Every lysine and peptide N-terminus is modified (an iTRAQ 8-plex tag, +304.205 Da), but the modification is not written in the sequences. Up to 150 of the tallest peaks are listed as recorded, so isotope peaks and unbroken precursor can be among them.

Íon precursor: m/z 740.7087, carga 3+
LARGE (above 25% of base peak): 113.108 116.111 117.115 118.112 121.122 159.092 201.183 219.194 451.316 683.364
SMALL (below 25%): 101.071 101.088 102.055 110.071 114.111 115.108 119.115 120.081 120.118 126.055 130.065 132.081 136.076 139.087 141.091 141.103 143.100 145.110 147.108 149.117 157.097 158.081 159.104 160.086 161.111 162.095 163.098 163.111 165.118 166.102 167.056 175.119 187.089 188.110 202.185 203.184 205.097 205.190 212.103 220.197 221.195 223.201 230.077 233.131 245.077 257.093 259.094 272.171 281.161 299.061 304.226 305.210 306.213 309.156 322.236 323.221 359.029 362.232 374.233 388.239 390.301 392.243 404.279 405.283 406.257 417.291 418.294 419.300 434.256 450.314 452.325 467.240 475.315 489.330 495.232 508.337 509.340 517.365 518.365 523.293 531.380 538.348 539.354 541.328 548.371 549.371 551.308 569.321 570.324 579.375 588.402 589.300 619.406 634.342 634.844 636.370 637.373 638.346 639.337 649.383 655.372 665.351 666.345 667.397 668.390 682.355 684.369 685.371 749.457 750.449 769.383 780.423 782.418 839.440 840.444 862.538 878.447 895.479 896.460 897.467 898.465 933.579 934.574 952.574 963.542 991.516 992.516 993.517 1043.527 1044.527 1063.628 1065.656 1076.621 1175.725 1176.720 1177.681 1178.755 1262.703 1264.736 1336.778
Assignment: TYNPPNWFGGDESK
Match confidence: firm
Formula: C87[13C]14H146N24[15N]2O30; Theoretical neutral mass: 2219.1109 Da; Backbone bonds with an ion: 12 of 13; Residues the ladder does not order: P5-N6
Peak identities: 451.32 [y1], 538.35 [y2], 667.40 [y3], 782.42 [y4], 839.44 [y5], 896.46 [y6], 1043.53 [y7], 769.38 [y11++], 406.26 [b1], 569.32 [b2], 683.36 [b3], 780.42 [b4], 991.52 [b6], 649.38 [y3-H2O], 878.45 [y6-H2O], 551.31 [b2-H2O], 665.35 [b3-H2O], 666.35 [b3-NH3], 541.33 [a2], 655.37 [a3], 230.08 [GGD internal], 309.16 [NPP internal], 495.23 [PPNW internal], 102.06 [imm(E)], 136.08 [imm(Y)], 159.09 [imm(W)], 305.21 [tag ion], 113.11 [reporter ion], 114.11 [reporter ion], 115.11 [reporter ion], 116.11 [reporter ion], 117.12 [reporter ion], 118.11 [reporter ion], 119.12 [reporter ion], 120.12 [reporter ion], 121.12 [reporter ion], 306.21 [tag ion isotope], 539.35 [y2 isotope], 570.32 [b2 isotope], 684.37 [b3 isotope], 685.37 [b3 2nd isotope], 840.44 [y5 isotope], 897.47 [y6 isotope], 898.47 [y6 2nd isotope], 992.52 [b6 isotope], 993.52 [b6 2nd isotope], 1044.53 [y7 isotope]

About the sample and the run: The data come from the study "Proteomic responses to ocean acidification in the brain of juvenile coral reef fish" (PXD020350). The sample analysed here came from Acanthochromis polyacanthus. Sample conditions: material: whole brain; time: juvenile, 5 weeks old; extract: protein, tryptic peptides, SCX fractionated; mixed channels: control and elevated CO2 (short-term, long-term, inter-generational) for sensitive and tolerant parental phenotypes. Enzyme: trypsin. The instrument was Q Exactive HF.